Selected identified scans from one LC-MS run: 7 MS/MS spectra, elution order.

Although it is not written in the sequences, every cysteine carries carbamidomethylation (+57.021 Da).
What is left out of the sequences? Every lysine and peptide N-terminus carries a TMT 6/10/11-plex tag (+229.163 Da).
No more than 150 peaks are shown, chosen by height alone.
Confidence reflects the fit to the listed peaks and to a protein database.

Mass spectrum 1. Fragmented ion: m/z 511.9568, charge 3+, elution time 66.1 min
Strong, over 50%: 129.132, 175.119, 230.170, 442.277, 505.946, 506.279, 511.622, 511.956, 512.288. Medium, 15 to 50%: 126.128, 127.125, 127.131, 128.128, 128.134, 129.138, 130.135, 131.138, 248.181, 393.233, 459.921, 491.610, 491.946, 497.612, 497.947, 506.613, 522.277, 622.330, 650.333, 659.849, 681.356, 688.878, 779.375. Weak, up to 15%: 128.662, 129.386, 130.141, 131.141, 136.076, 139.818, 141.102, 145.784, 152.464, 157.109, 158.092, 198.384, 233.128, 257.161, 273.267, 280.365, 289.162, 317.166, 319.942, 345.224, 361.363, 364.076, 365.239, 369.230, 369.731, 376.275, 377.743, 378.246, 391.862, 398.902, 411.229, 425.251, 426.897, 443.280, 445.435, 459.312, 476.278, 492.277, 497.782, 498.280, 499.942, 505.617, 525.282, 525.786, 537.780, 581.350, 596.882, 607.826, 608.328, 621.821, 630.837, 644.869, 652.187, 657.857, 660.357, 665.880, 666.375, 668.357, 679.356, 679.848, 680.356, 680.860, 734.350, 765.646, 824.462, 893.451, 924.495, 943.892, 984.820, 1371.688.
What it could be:
1. YEQERRPAVR isolated at M+1 (99%)
Modified residues: only the fixed ones
Ion assignments:
126.128,reporter
127.125,reporter
127.131,reporter
128.128,reporter
128.134,reporter
129.132,reporter
129.138,reporter
130.135,reporter
130.141,reporter
131.138,reporter
131.141,reporter
136.076,Y immonium
157.109,y1-H2O
158.092,y1-NH3
175.119,y1
230.170,tag ion
257.161,y2-NH3
345.224,y3
365.239,a1
369.230,y6-NH3^2
369.731,y6-NH3^2 iso1
377.743,y6^2
378.246,y6^2 iso1
393.233,b1
425.251,y4-NH3
442.277,y4
443.280,y4 iso1
497.782,y8-NH3^2
498.280,y8-NH3^2 iso1
505.617,parent-H2O^3
505.946,parent-NH3^3
506.279,parent-NH3^3 iso1
506.613,parent-NH3^3 iso2
511.622,parent^3
511.956,parent^3 iso1
512.288,parent^3 iso2
522.277,b2
537.780,b6-NH3^2
581.350,y5-NH3
621.821,b8-NH3^2
650.333,b3
779.375,b4

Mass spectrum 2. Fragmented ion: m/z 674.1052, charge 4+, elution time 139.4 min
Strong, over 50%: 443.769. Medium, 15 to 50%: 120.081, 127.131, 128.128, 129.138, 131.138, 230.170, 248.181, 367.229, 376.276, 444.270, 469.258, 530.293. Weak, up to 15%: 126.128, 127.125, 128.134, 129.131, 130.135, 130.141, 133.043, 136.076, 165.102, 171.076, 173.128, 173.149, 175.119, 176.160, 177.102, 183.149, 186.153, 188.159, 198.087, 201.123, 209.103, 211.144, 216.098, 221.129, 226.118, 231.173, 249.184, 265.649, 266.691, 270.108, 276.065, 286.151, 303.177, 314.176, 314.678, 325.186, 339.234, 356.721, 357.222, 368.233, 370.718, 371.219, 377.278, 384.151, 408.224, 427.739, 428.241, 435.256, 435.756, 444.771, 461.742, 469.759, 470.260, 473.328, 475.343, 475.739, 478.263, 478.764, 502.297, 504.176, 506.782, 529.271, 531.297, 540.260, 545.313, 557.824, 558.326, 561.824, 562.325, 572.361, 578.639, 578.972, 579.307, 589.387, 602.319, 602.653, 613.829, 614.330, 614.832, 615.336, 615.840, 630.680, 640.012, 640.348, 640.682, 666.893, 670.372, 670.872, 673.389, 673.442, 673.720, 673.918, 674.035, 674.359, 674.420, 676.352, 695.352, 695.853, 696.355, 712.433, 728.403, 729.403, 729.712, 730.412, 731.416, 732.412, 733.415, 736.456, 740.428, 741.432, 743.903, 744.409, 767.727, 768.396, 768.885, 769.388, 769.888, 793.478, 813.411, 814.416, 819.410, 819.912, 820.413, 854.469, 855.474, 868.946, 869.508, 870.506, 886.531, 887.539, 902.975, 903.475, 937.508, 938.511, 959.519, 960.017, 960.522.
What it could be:
1. HYPLNTVTFCDLDPQERK isolated at M+2 (99%)
Modified residues: only the fixed ones
Ion assignments:
120.081,F immonium
126.128,reporter
127.125,reporter
127.131,reporter
128.128,reporter
128.134,reporter
129.131,reporter
129.138,reporter
130.135,reporter
130.141,reporter
131.138,reporter
133.043,C(cam) immonium
136.076,Y immonium
173.128,internal TV-CO
183.149,internal PL-CO
198.087,internal NT-H2O
201.123,internal TV
211.144,internal PL
216.098,internal NT
226.118,internal PQ
230.170,tag ion
231.173,tag ion iso1
265.649,b2^2
266.691,y2^2
276.065,internal CD
286.151,internal ER
314.176,b3^2
314.678,b3^2 iso1
325.186,internal PLN
339.234,a1
367.229,b1
368.233,b1 iso1
370.718,b4^2
371.219,b4^2 iso1
376.276,y1
377.278,y1 iso1
427.739,b5^2
428.241,b5^2 iso1
435.256,y5-NH3^2
435.756,y5-NH3^2 iso1
443.769,y5^2
444.270,y5^2 iso1
444.771,y5^2 iso2
469.258,b6-H2O^2
469.759,b6-H2O^2 iso1
470.260,b6-H2O^2 iso2
478.263,b6^2
478.764,b6^2 iso1
502.297,a2
504.176,internal CDLD
530.293,b2
531.297,b2 iso1
557.824,y7^2
558.326,y7^2 iso1
695.352,y9^2
695.853,y9^2 iso1
696.355,y9^2 iso2
712.433,a4
740.428,b4
741.432,b4 iso1
768.885,y10^2
769.388,y10^2 iso1
769.888,y10^2 iso2
819.410,y11^2
819.912,y11^2 iso1
820.413,y11^2 iso2
854.469,b5
855.474,b5 iso1
868.946,y12^2
869.508,y5-NH3
870.506,y5-NH3 iso1
886.531,y5
887.539,y5 iso1
937.508,b6-H2O
938.511,b6-H2O iso1

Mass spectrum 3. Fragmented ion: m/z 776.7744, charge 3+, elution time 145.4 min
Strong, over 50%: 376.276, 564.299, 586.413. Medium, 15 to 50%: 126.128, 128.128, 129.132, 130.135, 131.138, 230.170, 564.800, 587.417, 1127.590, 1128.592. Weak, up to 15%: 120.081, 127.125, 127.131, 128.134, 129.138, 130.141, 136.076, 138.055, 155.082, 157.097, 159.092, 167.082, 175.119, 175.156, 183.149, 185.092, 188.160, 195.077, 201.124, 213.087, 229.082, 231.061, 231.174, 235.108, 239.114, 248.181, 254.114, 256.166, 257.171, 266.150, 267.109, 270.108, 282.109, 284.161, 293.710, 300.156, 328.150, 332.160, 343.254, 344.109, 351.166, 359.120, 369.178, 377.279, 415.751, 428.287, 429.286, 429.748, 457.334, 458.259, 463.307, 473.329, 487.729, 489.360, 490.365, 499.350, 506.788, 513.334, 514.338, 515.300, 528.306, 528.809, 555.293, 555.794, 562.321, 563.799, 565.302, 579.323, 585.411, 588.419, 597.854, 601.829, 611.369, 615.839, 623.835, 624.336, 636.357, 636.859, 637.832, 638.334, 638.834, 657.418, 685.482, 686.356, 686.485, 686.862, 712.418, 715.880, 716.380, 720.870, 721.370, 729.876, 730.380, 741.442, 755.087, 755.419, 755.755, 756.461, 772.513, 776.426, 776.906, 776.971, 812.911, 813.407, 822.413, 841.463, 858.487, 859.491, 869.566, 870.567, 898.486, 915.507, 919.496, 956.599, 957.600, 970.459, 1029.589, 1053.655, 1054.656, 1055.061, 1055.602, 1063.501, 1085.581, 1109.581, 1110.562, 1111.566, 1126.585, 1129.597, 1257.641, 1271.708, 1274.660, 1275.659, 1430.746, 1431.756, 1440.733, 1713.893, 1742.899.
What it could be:
1. LRETEGPDFPSPSVPLK isolated at M+1 (99%)
Modified residues: only the fixed ones
Ion assignments:
120.081,F immonium
126.128,reporter
127.125,reporter
127.131,reporter
128.128,reporter
128.134,reporter
129.132,reporter
129.138,reporter
130.135,reporter
130.141,reporter
131.138,reporter
155.082,internal GP
157.097,internal PS-CO
167.082,internal PS-H2O
185.092,internal PS
213.087,internal PD
230.170,tag ion
231.174,tag ion iso1
266.150,internal PSV-H2O
270.108,internal GPD
284.161,internal PSV
293.710,y3^2
332.160,internal FPS
343.254,b1
369.178,internal PSPS
376.276,y1
377.279,y1 iso1
429.748,b5^2
458.259,b6^2
489.360,y2
490.365,y2 iso1
506.788,b7^2
555.293,b8-H2O^2
555.794,b8-H2O^2 iso1
564.299,b8^2
564.800,b8^2 iso1
565.302,internal PSPSVP
586.413,y3
587.417,y3 iso1
588.419,y3 iso2
611.369,b3-NH3
637.832,b9^2
638.334,b9^2 iso1
638.834,b9^2 iso2
685.482,y4
686.356,b10^2
686.485,y4 iso1
686.862,b10^2 iso1
712.418,b4-NH3
720.870,b11-H2O^2
721.370,b11-H2O^2 iso1
729.876,b11^2
730.380,b11^2 iso1
772.513,y5
812.911,b13-H2O^2
813.407,b13-H2O^2 iso1
841.463,b5-NH3
858.487,b5
859.491,b5 iso1
869.566,y6
870.567,y6 iso1
898.486,b6-NH3
915.507,b6
956.599,y7
957.600,y7 iso1
1053.655,y8
1054.656,y8 iso1
1109.581,b8-H2O
1110.562,b8-NH3
1111.566,b8-NH3 iso1
1127.590,b8
1128.592,b8 iso1
1129.597,b8 iso2
1257.641,b9-NH3
1274.660,b9
1275.659,b9 iso1
1440.733,b11-H2O

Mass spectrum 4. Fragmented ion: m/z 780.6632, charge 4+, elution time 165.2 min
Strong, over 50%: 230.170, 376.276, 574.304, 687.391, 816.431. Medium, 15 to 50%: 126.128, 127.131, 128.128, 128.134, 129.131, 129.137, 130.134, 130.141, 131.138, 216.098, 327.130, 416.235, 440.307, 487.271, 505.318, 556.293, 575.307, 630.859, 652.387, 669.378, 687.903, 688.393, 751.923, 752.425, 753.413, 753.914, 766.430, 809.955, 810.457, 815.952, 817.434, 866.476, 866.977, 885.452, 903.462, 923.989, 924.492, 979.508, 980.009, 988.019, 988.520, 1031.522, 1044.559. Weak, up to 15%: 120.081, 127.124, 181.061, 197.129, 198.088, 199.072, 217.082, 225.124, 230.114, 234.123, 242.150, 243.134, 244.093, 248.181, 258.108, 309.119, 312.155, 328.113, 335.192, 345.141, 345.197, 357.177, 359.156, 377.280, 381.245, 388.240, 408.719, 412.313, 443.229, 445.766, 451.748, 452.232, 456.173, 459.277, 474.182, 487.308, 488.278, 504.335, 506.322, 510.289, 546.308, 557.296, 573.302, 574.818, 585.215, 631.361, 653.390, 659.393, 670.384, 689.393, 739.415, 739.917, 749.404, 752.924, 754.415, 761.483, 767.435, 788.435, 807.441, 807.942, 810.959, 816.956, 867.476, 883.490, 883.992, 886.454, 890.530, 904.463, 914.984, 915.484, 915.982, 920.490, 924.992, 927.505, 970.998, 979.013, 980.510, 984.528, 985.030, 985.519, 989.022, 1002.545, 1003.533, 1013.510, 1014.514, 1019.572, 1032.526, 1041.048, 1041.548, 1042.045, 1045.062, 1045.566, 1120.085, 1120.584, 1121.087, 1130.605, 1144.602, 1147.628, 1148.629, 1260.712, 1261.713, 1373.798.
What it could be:
1. DAASLESQLQDTQELLQEETRQK isolated at M+1 (99%)
Modified residues: only the fixed ones
Ion assignments:
126.128,reporter
127.124,reporter
127.131,reporter
128.128,reporter
128.134,reporter
129.131,reporter
129.137,reporter
130.134,reporter
130.141,reporter
131.138,reporter
198.088,internal SQ-H2O
199.072,internal ES-H2O
216.098,internal SQ
217.082,internal ES
225.124,internal LE-H2O
230.114,internal TQ
230.170,tag ion
242.150,internal QL
243.134,internal LE
244.093,internal QD
258.108,internal QE
327.130,internal ESQ-H2O
345.141,internal ESQ
345.197,b1
357.177,internal LQD
359.156,internal TQE
376.276,y1
377.280,y1 iso1
381.245,y4^2
388.240,a2
416.235,b2
445.766,y5^2
459.277,a3
474.182,internal DTQE
487.271,b3
487.308,y2-NH3
488.278,b3 iso1
504.335,y2
510.289,y6^2
546.308,a4
556.293,b4-H2O
557.296,b4-H2O iso1
574.304,b4
575.307,b4 iso1
630.859,y8^2
631.361,y8^2 iso1
659.393,a5
669.378,b5-H2O
670.384,b5-H2O iso1
687.391,b5
688.393,b5 iso1
689.393,b5 iso2
751.923,y10^2
752.425,y10^2 iso1
752.924,y10^2 iso2
761.483,y4
788.435,a6
807.441,y11-NH3^2
807.942,y11-NH3^2 iso1
815.952,y11^2
816.431,b6
817.434,b6 iso1
866.476,y12^2
866.977,y12^2 iso1
867.476,y12^2 iso2
885.452,b7-H2O
886.454,b7-H2O iso1
890.530,y5
903.462,b7
904.463,b7 iso1
914.984,y13-H2O^2
915.484,y13-NH3^2
915.982,y13-NH3^2 iso1
923.989,y13^2
924.492,y13^2 iso1
924.992,y13^2 iso2
979.013,y14-H2O^2
979.508,y14-NH3^2
980.009,y14-NH3^2 iso1
980.510,y14-NH3^2 iso2
988.019,y14^2
988.520,y14^2 iso1
989.022,y14^2 iso2
1002.545,y6-NH3
1003.533,a8
1013.510,b8-H2O
1014.514,b8-H2O iso1
1019.572,y6
1031.522,b8
1032.526,b8 iso1
1044.559,y15^2
1045.062,y15^2 iso1
1045.566,y15^2 iso2
1130.605,y7-NH3
1144.602,b9
1147.628,y7
1148.629,y7 iso1
1260.712,y8
1261.713,y8 iso1
1373.798,y9

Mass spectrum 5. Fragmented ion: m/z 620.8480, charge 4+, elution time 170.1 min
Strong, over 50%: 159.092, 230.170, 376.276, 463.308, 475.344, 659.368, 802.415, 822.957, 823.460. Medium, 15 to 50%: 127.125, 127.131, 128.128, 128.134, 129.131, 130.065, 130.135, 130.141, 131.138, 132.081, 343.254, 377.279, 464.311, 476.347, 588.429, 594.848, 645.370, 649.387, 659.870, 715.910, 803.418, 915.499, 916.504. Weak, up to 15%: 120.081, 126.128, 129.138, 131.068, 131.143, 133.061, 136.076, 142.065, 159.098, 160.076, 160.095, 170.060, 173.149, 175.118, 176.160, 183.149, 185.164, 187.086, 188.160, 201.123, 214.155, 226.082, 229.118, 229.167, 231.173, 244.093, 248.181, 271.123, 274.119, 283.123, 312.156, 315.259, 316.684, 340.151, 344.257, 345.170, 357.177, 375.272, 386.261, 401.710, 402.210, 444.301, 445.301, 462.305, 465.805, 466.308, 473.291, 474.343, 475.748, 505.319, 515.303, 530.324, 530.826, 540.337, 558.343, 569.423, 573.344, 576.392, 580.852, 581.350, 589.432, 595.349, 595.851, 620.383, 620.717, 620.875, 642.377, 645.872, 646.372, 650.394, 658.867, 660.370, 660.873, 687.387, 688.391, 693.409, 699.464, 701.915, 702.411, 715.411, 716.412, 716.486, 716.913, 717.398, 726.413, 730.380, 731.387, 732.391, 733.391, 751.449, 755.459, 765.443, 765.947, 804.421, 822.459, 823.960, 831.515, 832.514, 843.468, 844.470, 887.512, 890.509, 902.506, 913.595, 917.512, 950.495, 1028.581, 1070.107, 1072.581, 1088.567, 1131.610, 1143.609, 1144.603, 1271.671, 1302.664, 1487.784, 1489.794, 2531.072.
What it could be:
1. LTEKEEEIVDWWSK isolated at M+1 (99%)
Modified residues: only the fixed ones
Ion assignments:
126.128,reporter
127.125,reporter
127.131,reporter
128.128,reporter
128.134,reporter
129.131,reporter
129.138,reporter
130.135,reporter
130.141,reporter
131.138,reporter
131.143,reporter
159.092,W immonium
160.095,W immonium iso1
230.170,tag ion
231.173,tag ion iso1
274.119,internal WS
315.259,a1
316.684,y3-NH3^2
343.254,b1
344.257,b1 iso1
376.276,y1
377.279,y1 iso1
444.301,b2
445.301,y2-H2O
463.308,y2
464.311,y2 iso1
465.805,b4^2
466.308,b4^2 iso1
475.748,y5^2
530.324,b5^2
530.826,b5^2 iso1
573.344,b3
594.848,b6^2
595.349,b6^2 iso1
595.851,b6^2 iso2
649.387,y3
650.394,y3 iso1
659.368,b7^2
659.870,b7^2 iso1
660.370,b7^2 iso2
660.873,b7^2 iso3
715.910,b8^2
716.412,b8^2 iso1
716.913,b8^2 iso2
717.398,internal TEKE
765.443,b9^2
765.947,b9^2 iso1
822.957,b10^2
823.460,b10^2 iso1
823.960,b10^2 iso2
950.495,y5

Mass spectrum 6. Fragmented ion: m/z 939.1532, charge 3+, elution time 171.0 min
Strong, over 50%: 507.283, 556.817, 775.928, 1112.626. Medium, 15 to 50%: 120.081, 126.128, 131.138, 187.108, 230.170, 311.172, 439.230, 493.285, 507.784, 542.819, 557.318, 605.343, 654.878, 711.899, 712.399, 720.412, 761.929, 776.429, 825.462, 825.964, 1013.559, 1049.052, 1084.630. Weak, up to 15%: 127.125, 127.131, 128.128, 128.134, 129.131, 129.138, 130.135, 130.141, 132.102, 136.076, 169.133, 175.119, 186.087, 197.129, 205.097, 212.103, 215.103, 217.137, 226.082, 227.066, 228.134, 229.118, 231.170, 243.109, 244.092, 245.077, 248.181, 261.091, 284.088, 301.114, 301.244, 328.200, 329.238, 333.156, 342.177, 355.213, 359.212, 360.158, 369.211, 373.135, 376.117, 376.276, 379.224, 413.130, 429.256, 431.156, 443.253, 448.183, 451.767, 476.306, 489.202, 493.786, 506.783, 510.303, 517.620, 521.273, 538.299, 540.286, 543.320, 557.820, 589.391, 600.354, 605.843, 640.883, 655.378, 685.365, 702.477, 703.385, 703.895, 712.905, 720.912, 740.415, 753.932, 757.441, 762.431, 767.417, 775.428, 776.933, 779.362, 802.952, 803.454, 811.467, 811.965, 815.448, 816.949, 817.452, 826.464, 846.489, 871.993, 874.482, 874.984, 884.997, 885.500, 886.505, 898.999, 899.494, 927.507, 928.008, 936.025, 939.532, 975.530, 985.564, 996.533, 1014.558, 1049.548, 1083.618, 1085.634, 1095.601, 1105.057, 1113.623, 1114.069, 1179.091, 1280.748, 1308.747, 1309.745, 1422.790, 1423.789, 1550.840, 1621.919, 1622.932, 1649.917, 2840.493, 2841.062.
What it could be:
1. ERLEQQVPVNQVFGQDEMIDVI (99%)
Modified residues: only the fixed ones
Ion assignments:
120.081,F immonium
126.128,reporter
127.125,reporter
127.131,reporter
128.128,reporter
128.134,reporter
129.131,reporter
129.138,reporter
130.135,reporter
130.141,reporter
131.138,reporter
132.102,y1
169.133,internal VP-CO
186.087,internal GQ
187.108,internal DV-CO
197.129,internal VP
205.097,internal FG
215.103,internal DV
227.066,internal DE-H2O
228.134,internal QV
229.118,internal ID
230.170,tag ion
231.170,y2
243.109,internal NQ
244.092,internal QD
245.077,internal DE
261.091,internal EM
301.114,internal GQD
311.172,internal PVN
333.156,internal FGQ
342.177,internal VNQ
359.212,b1
360.158,internal MID
373.135,internal QDE
376.117,internal DEM
379.224,b4^2
439.230,internal PVNQ
443.253,b5^2
448.183,internal FGQD
489.202,internal DEMI
507.283,b6^2
507.784,b6^2 iso1
538.299,internal PVNQV
556.817,b7^2
557.318,b7^2 iso1
557.820,b7^2 iso2
605.343,b8^2
605.843,b8^2 iso1
654.878,b9^2
655.378,b9^2 iso1
685.365,internal PVNQVF
703.385,b10-NH3^2
711.899,b10^2
712.399,b10^2 iso1
712.905,b10^2 iso2
740.415,b4-NH3
757.441,b4
767.417,b11-NH3^2
775.928,b11^2
776.429,b11^2 iso1
776.933,b11^2 iso2
816.949,b12-NH3^2
817.452,b12-NH3^2 iso1
825.462,b12^2
825.964,b12^2 iso1
826.464,b12^2 iso2
885.500,b5
886.505,b5 iso1
898.999,b13^2
899.494,b13^2 iso1
927.507,b14^2
928.008,b14^2 iso1
985.564,a6
996.533,b6-NH3
1013.559,b6
1014.558,b6 iso1
1049.052,b16^2
1049.548,b16^2 iso1
1084.630,a7
1085.634,a7 iso1
1095.601,b7-NH3
1105.057,b17-NH3^2
1112.626,b7
1113.623,b7 iso1
1179.091,b18^2
1280.748,a9
1308.747,b9
1309.745,b9 iso1
1422.790,b10
1423.789,b10 iso1
1550.840,b11
1621.919,a12
1622.932,a12 iso1
1649.917,b12

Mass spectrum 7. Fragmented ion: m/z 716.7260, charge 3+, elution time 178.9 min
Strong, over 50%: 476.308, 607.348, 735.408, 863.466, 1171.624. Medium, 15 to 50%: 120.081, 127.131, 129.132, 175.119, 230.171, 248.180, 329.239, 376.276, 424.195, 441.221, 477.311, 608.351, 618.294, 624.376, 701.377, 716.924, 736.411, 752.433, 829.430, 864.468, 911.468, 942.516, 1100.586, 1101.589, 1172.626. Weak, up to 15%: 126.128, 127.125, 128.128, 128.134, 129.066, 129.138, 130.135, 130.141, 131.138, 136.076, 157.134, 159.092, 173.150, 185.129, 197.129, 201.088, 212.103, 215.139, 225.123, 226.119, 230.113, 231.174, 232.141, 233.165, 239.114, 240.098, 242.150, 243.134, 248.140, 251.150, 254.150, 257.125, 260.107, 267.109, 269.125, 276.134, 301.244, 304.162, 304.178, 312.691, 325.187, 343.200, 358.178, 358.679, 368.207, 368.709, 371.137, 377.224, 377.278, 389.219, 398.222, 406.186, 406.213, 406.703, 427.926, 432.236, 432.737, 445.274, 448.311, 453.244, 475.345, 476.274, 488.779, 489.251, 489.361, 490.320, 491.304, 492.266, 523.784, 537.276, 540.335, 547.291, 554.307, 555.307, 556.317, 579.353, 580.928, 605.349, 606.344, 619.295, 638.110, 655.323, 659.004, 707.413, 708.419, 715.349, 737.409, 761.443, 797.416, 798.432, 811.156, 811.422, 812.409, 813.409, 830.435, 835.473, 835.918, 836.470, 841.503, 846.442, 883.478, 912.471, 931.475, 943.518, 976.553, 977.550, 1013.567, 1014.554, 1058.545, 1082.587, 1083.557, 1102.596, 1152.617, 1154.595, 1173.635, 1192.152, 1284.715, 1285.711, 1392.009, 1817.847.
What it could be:
1. VFMQQLASALQFLHER isolated at M+1 (99%)
Modified residues: only the fixed ones
Ion assignments:
120.081,F immonium
126.128,reporter
127.125,reporter
127.131,reporter
128.128,reporter
128.134,reporter
129.132,reporter
129.138,reporter
130.135,reporter
130.141,reporter
131.138,reporter
157.134,internal LA-CO
175.119,y1
185.129,internal LA
212.103,internal ASA-H2O
230.113,internal ASA
230.171,tag ion
231.174,tag ion iso1
239.114,internal HE-CO
242.150,internal QL
248.140,internal QF-CO
251.150,internal LH
257.125,internal QQ
260.107,internal MQ
267.109,internal HE
276.134,internal QF
301.244,a1
304.162,y2
329.239,b1
343.200,internal LASA
389.219,internal LQF
398.222,internal FLH
406.213,y6-H2O^2
406.703,y6-NH3^2
424.195,y3-NH3
441.221,y3
448.311,a2
476.308,b2
477.311,b2 iso1
537.276,y4-NH3
554.307,y4
555.307,y4 iso1
579.353,a3
607.348,b3
608.351,b3 iso1
701.377,y5
707.413,a4
708.419,a4 iso1
735.408,b4
736.411,b4 iso1
737.409,b4 iso2
811.422,y6-H2O
812.409,y6-NH3
813.409,y6-NH3 iso1
829.430,y6
830.435,y6 iso1
835.473,a5
836.470,a5 iso1
846.442,b5-NH3
863.466,b5
864.468,b5 iso1
942.516,y7
943.518,y7 iso1
976.553,b6
977.550,b6 iso1
1083.557,y9-NH3
1100.586,y9
1101.589,y9 iso1
1102.596,y9 iso2
1154.595,y10-NH3
1171.624,y10
1172.626,y10 iso1
1173.635,y10 iso2
1284.715,y11
1285.711,y11 iso1

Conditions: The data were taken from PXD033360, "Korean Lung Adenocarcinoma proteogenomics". Sampled organism(s): Homo sapiens. Sample details: material: lung tissue; clinical group: never-smoker lung adenocarcinoma without EGFR or ALK alteration; extract: tryptic peptides, high-pH reversed-phase fraction, global proteome; fraction: 19. The proteins were cleaved with trypsin. Instrument used: Q Exactive. Fragmentation used: HCD.